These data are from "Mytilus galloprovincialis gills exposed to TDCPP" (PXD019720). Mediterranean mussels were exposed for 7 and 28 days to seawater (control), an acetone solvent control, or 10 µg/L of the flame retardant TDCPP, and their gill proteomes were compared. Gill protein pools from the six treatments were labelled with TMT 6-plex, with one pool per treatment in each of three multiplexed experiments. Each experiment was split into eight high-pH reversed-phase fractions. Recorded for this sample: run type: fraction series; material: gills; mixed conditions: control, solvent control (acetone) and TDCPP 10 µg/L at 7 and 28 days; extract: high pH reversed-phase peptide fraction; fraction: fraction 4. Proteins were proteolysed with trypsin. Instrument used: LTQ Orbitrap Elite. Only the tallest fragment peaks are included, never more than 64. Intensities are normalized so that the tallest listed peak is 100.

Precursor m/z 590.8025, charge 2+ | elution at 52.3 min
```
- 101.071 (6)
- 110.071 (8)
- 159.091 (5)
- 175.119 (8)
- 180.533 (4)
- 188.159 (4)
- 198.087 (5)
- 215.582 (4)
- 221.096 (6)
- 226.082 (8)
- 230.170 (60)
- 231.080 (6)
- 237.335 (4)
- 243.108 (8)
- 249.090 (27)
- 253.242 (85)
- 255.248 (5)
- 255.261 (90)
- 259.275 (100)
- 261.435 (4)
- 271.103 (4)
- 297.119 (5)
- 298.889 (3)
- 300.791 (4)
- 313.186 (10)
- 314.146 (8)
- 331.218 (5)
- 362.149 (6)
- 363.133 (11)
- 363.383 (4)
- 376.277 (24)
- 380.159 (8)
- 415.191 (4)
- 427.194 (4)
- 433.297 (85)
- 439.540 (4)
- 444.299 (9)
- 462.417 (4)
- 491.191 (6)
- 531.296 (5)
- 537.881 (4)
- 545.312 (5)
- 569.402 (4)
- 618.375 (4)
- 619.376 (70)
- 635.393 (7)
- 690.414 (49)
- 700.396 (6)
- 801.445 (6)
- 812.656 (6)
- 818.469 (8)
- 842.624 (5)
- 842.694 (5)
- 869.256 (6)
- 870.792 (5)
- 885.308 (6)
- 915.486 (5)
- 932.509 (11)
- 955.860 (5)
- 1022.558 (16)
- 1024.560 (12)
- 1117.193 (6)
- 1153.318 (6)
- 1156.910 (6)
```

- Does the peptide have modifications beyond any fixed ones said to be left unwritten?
  Yes. Mods: oxidation on M1 and a TMT 6/10/11-plex tag on K8.

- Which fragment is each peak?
  376.28 -> y1 | 433.30 -> y2 | 619.38 -> y3 | 690.41 -> y4 | 818.47 -> y5 | 932.51 -> y6 | 249.09 -> b2 | 363.13 -> b3 | 491.19 -> b4 | 801.45 -> y5-NH3 | 915.49 -> y6-NH3 | 231.08 -> b2-H2O | 427.19 -> b4-CH4SO | 221.10 -> a2 | 314.15 -> internal-NQA | 415.19 -> internal-TNQA | 101.07 -> Q immonium | 159.09 -> W immonium | 230.17 -> cleaved tag

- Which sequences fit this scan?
  M(+15.99)TNQAWGK(+229.16) [0.99]